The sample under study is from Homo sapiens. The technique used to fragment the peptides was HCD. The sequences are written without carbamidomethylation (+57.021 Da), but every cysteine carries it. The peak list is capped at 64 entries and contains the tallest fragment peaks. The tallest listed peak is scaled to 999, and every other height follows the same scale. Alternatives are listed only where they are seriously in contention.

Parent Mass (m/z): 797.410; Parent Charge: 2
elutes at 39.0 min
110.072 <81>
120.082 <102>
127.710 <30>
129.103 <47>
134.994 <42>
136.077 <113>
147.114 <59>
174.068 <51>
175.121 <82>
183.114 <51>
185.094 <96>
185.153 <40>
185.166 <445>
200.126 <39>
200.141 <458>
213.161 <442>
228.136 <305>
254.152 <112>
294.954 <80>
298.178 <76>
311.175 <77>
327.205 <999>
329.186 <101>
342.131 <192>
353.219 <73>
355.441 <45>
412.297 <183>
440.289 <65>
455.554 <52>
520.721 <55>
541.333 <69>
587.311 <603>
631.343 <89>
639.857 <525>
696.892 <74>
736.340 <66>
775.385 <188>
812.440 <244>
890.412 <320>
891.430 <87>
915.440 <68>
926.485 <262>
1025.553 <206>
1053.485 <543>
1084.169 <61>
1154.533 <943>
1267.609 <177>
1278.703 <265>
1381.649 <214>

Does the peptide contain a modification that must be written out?
No, none to report.

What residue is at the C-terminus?
The residue is lysine (K).

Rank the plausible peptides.
  VINITYDSTPEDVK [0.99]

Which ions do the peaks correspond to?
327.21: b3
1154.53: y10
587.31: y5
1053.49: y9
200.14: internal IN-CO
185.17: a2
213.16: b2
890.41: y8
228.14: internal IN
1381.65: y12
342.13: internal PED
775.39: y7
412.30: a4
1267.61: y11
136.08: imm. Y
329.19: internal NIT
311.18: internal NIT-H2O
541.33: b5
440.29: b4
147.11: y1
129.10: y1-H2O

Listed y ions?
y1, y5, y7, y8, y9, y10, y11 and y12.